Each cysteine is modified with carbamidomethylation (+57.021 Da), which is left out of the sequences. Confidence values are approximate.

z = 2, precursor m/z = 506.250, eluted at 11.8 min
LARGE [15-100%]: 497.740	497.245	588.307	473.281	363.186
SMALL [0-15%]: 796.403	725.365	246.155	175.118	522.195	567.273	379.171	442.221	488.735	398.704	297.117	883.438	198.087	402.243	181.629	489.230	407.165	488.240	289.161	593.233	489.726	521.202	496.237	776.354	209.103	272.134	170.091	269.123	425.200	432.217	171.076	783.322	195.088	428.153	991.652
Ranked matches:
1) QSAHDAINR 0.99
Modified residues: none
Formula: C40H66N16O15
Theoretical neutral mass: 1010.4894 Da
Protein: Long-chain-fatty-acid--CoA ligase 1 (FAA1, P30624)
Species: Saccharomyces cerevisiae
Measured neutral mass: 1010.485 Da
Order not fixed by the main ion series: none
Identified fragments: 175.118 -> y1; 198.087 -> b2-18; 209.103 -> int(AH); 269.123 -> b3-18; 272.134 -> y2-17; 289.161 -> y2; 297.117 -> b6-17^2; 363.186 -> y6^2; 398.704 -> y7^2; 402.243 -> y3; 407.165 -> b4-17; 442.221 -> y8^2; 473.281 -> y4; 497.245 -> prec-18^2; 497.740 -> prec-17^2; 521.202 -> b5-18; 522.195 -> b5-17; 588.307 -> y5; 593.233 -> b6-17; 725.365 -> y6; 796.403 -> y7; 883.438 -> y8

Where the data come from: The sample was sourced from Saccharomyces cerevisiae. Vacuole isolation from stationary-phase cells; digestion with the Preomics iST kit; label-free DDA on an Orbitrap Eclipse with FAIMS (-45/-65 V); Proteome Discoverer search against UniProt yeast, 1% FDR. Recorded for this sample: strain: BY4741; material: isolated vacuoles; genotype: vps35 deletion; time: stationary phase. The digesting enzyme was trypsin. Acquisition details: instrument Orbitrap Eclipse, fragmentation HCD.